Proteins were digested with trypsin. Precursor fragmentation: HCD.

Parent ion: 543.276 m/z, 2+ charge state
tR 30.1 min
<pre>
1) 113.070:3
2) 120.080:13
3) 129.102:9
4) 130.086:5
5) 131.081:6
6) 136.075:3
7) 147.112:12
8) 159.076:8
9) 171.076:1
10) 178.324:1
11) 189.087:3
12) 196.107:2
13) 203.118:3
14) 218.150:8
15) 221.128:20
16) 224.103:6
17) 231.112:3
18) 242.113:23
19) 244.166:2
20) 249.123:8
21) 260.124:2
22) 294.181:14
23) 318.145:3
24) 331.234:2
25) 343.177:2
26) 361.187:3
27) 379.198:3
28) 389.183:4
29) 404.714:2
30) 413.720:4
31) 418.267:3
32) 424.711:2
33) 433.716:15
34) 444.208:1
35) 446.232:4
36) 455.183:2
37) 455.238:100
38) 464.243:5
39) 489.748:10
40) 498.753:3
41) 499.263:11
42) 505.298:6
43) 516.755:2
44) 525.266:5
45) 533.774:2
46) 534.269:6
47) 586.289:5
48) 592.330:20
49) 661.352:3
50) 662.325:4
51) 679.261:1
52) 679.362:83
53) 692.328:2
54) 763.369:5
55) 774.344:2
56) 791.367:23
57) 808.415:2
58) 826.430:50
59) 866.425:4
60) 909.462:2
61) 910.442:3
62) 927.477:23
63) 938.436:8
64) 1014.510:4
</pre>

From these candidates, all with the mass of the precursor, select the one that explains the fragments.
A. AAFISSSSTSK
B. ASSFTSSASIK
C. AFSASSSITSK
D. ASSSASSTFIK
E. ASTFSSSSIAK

E; ASTFSSSSIAK. The b and y ion matches total 2 for A, 8 for B, 2 for C, 5 for D and 14 for E.

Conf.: 0.99
Annotated peaks:
147.112	y1
218.150	y2
331.234	y3
418.267	y4
505.298	y5
592.330	y6
679.362	y7
826.430	y8
413.720	y8++
927.477	y9
464.243	y9++
1014.510	y10
159.076	b2
260.124	b3
129.102	y1-H2O
130.086	y1-NH3
661.352	y7-H2O
808.415	y8-H2O
404.714	y8-H2O++
909.462	y9-H2O
455.238	y9-H2O++
498.753	y10-H2O++
242.113	b3-H2O
389.183	b4-H2O
131.081	a2
534.269	p-H2O++
171.076	internal ST-H2O
189.087	internal ST
221.128	internal TF-CO
231.112	internal TF-H2O
249.123	internal TF
120.080	immonium F